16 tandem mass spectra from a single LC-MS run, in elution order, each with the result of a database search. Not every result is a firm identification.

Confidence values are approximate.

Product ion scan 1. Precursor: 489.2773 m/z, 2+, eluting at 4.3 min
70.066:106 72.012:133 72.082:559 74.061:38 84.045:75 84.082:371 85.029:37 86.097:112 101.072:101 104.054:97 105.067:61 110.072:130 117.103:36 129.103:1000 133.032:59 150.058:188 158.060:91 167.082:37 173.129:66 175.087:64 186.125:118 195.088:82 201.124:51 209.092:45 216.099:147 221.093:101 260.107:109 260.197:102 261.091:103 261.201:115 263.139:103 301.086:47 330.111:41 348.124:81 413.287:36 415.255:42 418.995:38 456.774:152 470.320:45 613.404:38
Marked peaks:
  72.082 imm. V
  74.061 imm. T
  84.045 imm. Q-NH3
  84.082 imm. K-NH3
  101.072 imm. Q
  104.054 imm. M
  150.058 y1
  186.125 b2
  260.107 y2-H2O
  261.091 y2-NH3
  348.124 y3-NH3
  413.287 b4
  613.404 b6
Best match: GKKVTVSQM (prob. 0.80); alternatively other (prob. 0.20)

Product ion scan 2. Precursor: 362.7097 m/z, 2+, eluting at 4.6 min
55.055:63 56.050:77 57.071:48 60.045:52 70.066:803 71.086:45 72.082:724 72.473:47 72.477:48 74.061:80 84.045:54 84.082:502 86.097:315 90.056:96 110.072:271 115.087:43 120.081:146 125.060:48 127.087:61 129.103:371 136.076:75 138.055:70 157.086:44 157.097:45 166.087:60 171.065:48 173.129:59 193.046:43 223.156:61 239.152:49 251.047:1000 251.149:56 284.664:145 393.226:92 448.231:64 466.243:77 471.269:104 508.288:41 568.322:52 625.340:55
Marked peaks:
  70.066 imm. P
  72.082 imm. V
  90.056 y1
  129.103 a2
  157.097 b2
  284.664 y6++
  471.269 y5
  568.322 y6
  625.340 y7
Best match: VGPGRAPA (prob. 0.55); alternatively other (prob. 0.45)

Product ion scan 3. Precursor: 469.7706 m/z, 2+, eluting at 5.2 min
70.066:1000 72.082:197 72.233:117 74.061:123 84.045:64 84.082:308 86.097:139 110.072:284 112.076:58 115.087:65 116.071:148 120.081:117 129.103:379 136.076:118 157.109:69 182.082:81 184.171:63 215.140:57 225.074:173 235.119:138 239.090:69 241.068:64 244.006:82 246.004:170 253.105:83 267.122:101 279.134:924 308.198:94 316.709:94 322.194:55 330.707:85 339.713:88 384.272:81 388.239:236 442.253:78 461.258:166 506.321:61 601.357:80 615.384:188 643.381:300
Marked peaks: none
Best match: none found

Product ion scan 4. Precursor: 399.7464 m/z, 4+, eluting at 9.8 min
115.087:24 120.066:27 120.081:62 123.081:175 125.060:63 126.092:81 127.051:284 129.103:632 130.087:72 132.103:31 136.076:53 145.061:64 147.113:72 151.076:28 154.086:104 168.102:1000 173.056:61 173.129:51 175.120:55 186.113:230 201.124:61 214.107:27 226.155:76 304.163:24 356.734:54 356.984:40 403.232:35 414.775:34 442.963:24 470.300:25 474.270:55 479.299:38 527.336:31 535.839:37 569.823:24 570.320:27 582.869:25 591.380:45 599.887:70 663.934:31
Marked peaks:
  129.103 y1-H2O
  130.087 y1-NH3
  145.061 a2
  147.113 y1
  173.056 b2
  356.734 y12++++
  356.984 y12++++ isotope
  414.775 y7++
  442.963 y11+++
  479.299 y8++
  535.839 y9++
  591.380 y10-NH3++
  599.887 y10++
  663.934 y11++
Best match: GDPKKIEGRVKQIK (prob. 0.90)
Error: +2.9 ppm
Explained intensity: 32%
Species: Nitrospira moscoviensis
Cleavage: one end was not made by the enzyme
Order taken from the database: G1-D2, G8-I13

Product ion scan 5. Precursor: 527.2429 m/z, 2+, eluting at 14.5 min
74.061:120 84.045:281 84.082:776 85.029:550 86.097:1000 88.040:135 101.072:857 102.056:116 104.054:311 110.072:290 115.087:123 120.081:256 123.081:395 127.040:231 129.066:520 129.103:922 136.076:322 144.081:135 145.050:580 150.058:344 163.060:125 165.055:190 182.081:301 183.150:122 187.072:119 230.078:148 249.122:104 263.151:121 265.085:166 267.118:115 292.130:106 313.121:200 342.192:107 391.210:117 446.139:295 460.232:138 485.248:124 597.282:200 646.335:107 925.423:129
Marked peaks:
  84.045 imm. Q-NH3
  88.040 imm. D
  101.072 a2
  104.054 imm. M
  129.066 b2
  136.076 imm. Y
  182.081 y1
  292.130 y2-H2O
  485.248 internal-DNVR
  597.282 y4
  925.423 y7
Best match: GADNVRMQY (prob. 0.65); alternatively other (prob. 0.35)

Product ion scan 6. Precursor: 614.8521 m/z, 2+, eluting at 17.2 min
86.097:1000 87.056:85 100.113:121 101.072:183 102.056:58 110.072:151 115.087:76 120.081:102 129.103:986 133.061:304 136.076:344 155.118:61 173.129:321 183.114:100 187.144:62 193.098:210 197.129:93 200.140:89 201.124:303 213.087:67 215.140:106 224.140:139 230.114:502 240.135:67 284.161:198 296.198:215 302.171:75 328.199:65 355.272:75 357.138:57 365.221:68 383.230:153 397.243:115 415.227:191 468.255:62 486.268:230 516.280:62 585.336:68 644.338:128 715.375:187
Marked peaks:
  86.097 imm. L/I
  87.056 imm. N
  133.061 y1
  173.129 a2
  183.114 b2-H2O
  187.144 internal-LT-CO
  197.129 internal-LT-H2O
  200.140 internal-AK
  201.124 b2
  213.087 y2-NH3
  215.140 internal-LT
  230.114 y2
  284.161 internal-SLT-H2O
  296.198 b3-H2O
  302.171 internal-SLT
  328.199 internal-AGAK
  397.243 b4-H2O
  516.280 y5
  644.338 y7
  715.375 y8
Best match: ISLTVAGAKSAPN (prob. 0.99)
Error: +6.0 ppm
Explained intensity: 55%
Species: Nitrospira moscoviensis
Cleavage: one end was not made by the enzyme
Order taken from the database: I1-S2, L3-V5, G7-A8, K9-A11

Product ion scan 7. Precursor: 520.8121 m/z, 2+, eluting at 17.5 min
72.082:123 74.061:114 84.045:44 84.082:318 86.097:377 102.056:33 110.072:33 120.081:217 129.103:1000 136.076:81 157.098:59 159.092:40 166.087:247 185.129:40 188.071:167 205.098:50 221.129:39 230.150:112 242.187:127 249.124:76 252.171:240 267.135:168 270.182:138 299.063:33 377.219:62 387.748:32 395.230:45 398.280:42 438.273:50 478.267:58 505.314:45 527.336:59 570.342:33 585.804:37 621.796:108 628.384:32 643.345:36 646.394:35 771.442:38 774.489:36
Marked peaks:
  74.061 imm. T
  84.082 imm. K-NH3
  86.097 imm. L/I
  120.081 imm. F
  129.103 a1
  157.098 b1
  166.087 y1
  230.150 internal-TK
  242.187 a2
  249.124 y2-H2O
  252.171 b2-H2O
  267.135 y2
  270.182 b2
  377.219 y3-H2O
  387.748 b6++
  395.230 y3
  398.280 b3
  438.273 b7++
  478.267 y4-H2O
  505.314 internal-KFTK
  527.336 b4-H2O
  628.384 b5-H2O
  643.345 y5
  646.394 b5
  771.442 y6
  774.489 b6
Best match: [Formyl]-KLKFTKTF (prob. 0.75); alternatively other (prob. 0.25)

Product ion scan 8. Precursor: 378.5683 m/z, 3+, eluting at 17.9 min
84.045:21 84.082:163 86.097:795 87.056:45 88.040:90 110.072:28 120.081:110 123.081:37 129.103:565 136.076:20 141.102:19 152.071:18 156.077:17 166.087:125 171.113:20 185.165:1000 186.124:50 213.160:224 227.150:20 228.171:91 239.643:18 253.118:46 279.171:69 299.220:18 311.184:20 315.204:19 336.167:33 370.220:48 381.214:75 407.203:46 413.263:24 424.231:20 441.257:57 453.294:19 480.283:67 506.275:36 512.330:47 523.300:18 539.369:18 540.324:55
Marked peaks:
  84.082 imm. K-NH3
  86.097 imm. L/I
  87.056 a1
  120.081 imm. F
  166.087 y1
  186.124 a2
  253.118 y2
  315.204 internal-VKS
  370.220 b3
  381.214 y3
  413.263 a4
  424.231 b4-NH3
  441.257 b4
  480.283 y4
  512.330 a5
  523.300 b5-NH3
  540.324 b5
Best match: NVRAVIVKSF picked at isotope +1 (prob. 0.99)
Explained intensity: 42%
Species: Nitrospira moscoviensis
Order taken from the database: N1-R3

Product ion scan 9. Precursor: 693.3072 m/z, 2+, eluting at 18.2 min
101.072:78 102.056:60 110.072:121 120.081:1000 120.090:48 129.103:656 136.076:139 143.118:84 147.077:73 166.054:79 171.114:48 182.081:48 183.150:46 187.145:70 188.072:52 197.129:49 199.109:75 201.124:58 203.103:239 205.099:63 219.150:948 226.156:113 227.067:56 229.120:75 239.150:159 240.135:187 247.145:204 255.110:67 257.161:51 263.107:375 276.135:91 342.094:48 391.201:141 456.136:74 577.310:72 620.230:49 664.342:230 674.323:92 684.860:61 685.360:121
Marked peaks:
  101.072 imm. Q
  102.056 imm. E
  120.081 imm. F
  166.054 y1
  199.109 y2-CH4SO
  201.124 internal-VE-CO
  205.099 internal-GF
  219.150 a2
  226.156 internal-KP
  229.120 internal-VE
  247.145 b2
  257.161 internal-QK
  263.107 y2
  276.135 internal-FQ
  391.201 y3
Best match: FVEDDGGFQKPM[Oxidation] (prob. 0.40); alternatively other (prob. 0.60)

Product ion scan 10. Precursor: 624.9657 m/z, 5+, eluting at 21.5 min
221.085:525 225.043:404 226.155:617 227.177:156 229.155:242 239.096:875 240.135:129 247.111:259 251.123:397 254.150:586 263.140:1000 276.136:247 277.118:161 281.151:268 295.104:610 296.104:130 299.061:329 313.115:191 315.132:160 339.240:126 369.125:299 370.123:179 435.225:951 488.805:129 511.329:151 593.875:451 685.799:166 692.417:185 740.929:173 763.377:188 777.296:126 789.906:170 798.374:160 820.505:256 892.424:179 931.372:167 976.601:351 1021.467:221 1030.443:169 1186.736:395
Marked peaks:
  339.240 b3-NH3
  488.805 y8++
  593.875 y10++
  692.417 y5
  820.505 y6
  976.601 y8
  1186.736 y10
Best match: KKVADKQIRIEGHTDNVPIGVKLREKF picked at isotope +2 (prob. 0.60); alternatively other (prob. 0.40)

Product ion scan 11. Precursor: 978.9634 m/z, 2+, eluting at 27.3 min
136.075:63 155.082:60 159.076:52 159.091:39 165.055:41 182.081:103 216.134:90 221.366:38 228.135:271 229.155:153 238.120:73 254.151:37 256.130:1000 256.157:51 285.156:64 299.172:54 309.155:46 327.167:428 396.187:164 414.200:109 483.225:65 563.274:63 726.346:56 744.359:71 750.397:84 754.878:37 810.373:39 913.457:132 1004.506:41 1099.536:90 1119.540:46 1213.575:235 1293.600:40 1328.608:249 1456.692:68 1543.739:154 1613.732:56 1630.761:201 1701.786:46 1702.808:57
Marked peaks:
  136.075 imm. Y
  159.076 internal-AS
  159.091 imm. W
  182.081 y1
  216.134 internal-SK
  228.135 a2
  238.120 b2-H2O
  256.130 b2
  285.156 internal-QGV
  299.172 a3
  309.155 b3-H2O
  327.167 b3
  396.187 b4-H2O
  414.200 b4
  483.225 b5-H2O
  563.274 internal-WYRG
  726.346 b7-H2O
  744.359 b7
  750.397 y7
  810.373 b14++
  913.457 y8
  1099.536 y9
  1213.575 y10
  1328.608 y11
  1456.692 y12
  1543.739 y13
  1613.732 y14-NH3
  1630.761 y14
  1701.786 y15
Best match: [Formyl]-NLASSKDNWYRGAQGVY (prob. 0.85); alternatively other (prob. 0.15)
Error: -0.2 ppm
Explained intensity: 87%
Species: Nitrospira moscoviensis
Order taken from the database: N1-L2, R11-Q14, G15-V16

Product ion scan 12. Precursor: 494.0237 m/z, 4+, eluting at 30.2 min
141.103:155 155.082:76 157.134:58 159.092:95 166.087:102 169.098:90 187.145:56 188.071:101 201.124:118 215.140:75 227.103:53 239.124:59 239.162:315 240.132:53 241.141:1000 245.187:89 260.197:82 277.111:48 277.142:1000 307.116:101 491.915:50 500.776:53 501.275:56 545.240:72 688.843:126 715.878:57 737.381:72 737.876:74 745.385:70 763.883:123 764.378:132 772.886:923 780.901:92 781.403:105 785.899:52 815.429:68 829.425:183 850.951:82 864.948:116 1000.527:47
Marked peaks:
  141.103 a2
  169.098 b2
  245.187 y2
  545.240 b6
  763.883 b14-H2O++
  764.378 b14-NH3++
  772.886 b14++
  829.425 b15++
  864.948 b16++
Best match: APGFGDRRKAMLEDIAIL (prob. 0.90)
Error: +4.7 ppm
Explained intensity: 30%
Species: Nitrospira moscoviensis
Cleavage: one end was not made by the enzyme
Order taken from the database: A1-P2, G3-D6, R7-D14

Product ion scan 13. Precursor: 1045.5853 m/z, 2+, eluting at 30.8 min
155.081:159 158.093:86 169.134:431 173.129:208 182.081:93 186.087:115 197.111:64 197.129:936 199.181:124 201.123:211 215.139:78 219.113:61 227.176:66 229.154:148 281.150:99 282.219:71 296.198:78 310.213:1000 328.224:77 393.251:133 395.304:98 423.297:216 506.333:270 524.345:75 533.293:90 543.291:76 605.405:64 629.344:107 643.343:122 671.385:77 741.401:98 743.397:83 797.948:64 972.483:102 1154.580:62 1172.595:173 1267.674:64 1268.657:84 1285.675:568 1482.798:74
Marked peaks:
  158.093 a2
  182.081 y1
  186.087 b2
  281.150 y2
  310.213 internal-IPV
  328.224 internal-IIT
  423.297 internal-IIPV
  524.345 internal-PVIIT
  543.291 b5
  643.343 b12++
  671.385 b6
  741.401 b14++
  797.948 b15++
  972.483 b9
  1154.580 b11-H2O
  1172.595 b11
  1267.674 b12-H2O
  1268.657 b12-NH3
  1285.675 b12
Best match: NAKTQKEGDSIIPVIITVY picked at isotope +1 (prob. 0.99)
Explained intensity: 48%
Species: Nitrospira moscoviensis
Order taken from the database: N1-A2, K3-Q5, E7-D9, S10-I11, P13-V14, I16-T17

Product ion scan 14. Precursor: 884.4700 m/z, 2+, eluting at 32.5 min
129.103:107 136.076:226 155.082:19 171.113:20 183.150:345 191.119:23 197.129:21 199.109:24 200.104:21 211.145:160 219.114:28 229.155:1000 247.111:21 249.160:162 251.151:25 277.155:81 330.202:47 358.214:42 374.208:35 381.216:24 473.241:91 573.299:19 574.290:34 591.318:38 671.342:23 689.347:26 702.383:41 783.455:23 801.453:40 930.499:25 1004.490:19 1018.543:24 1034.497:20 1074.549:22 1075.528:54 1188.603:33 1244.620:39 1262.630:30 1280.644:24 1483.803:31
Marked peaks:
  136.076 imm. Y
  171.113 internal-TP-CO
  199.109 internal-TP
  211.145 y2-H2O
  229.155 y2
  249.160 a2
  277.155 b2
  330.202 y3
  358.214 internal-PIF
  374.208 b3
  473.241 internal-PIFD
  574.290 internal-PIFDT
  702.383 internal-PIFDTK
  1018.543 y10
  1262.630 y12-H2O
  1280.644 y12
Best match: LYPIFDTKVESGSTPL picked at isotope +1 (prob. 0.90)
Explained intensity: 66%
Species: Nitrospira moscoviensis
Order taken from the database: L1-Y2, F5-D6, T7-S13, P15-L16

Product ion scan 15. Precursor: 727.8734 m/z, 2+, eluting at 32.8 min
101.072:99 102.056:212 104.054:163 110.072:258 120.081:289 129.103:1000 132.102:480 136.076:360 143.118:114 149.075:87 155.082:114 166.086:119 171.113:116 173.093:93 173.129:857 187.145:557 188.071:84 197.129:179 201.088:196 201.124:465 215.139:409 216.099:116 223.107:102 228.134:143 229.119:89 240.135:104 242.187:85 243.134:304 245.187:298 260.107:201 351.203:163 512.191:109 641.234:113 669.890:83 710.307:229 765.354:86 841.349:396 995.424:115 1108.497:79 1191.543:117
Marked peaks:
  102.056 imm. E
  104.054 imm. M
  110.072 imm. H
  132.102 y1
  173.129 a2
  201.124 b2
  245.187 y2
  710.307 b7
  841.349 b8
  995.424 b10
  1108.497 b11
  1191.543 b12-H2O
Best match: SLEGADHMPGITLL picked at isotope +1 (prob. 0.99)
Explained intensity: 40%
Species: Nitrospira moscoviensis
Order taken from the database: S1-L2, E3-H7, P9-G10

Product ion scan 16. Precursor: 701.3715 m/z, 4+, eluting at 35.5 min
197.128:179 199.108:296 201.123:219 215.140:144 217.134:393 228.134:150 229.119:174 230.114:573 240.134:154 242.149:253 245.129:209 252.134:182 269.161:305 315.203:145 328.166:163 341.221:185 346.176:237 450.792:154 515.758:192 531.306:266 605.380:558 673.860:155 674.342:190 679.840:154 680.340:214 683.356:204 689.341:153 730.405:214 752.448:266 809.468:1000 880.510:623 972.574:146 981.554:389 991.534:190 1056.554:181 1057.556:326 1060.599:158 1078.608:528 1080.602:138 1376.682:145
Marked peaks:
  199.108 internal-TP
  217.134 internal-PF-CO
  228.134 internal-VGA
  230.114 internal-AAS
  245.129 internal-PF
  328.166 internal-PFT-H2O
  346.176 internal-PFT
  531.306 b5
  605.380 y5
  679.840 b13-H2O++
  680.340 b13-H2O++ isotope
  752.448 y6
  809.468 y7
  880.510 y8
  981.554 y9
  1060.599 y10-H2O
  1078.608 y10
  1376.682 b13
Best match: RVGAFKNMQDAASPFTPTAGFGIRIF picked at isotope +3 (prob. 0.90)
Explained intensity: 60%
Species: Nitrospira moscoviensis
Order taken from the database: R1-F5, K6-S13, P14-T16, G22-F26

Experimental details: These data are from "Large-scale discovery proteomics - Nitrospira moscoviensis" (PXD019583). The origin of the sample is Nitrospira moscoviensis. Sample details: strain: M-1; genome: NZ_CP011801.1; material: cells; medium: NOB mineral salts medium with nitrite; setting: membrane bioreactor, steady state; extract: membrane protein fraction (DDM solubilised). The protease here was chymotrypsin. These spectra were measured on Q Exactive.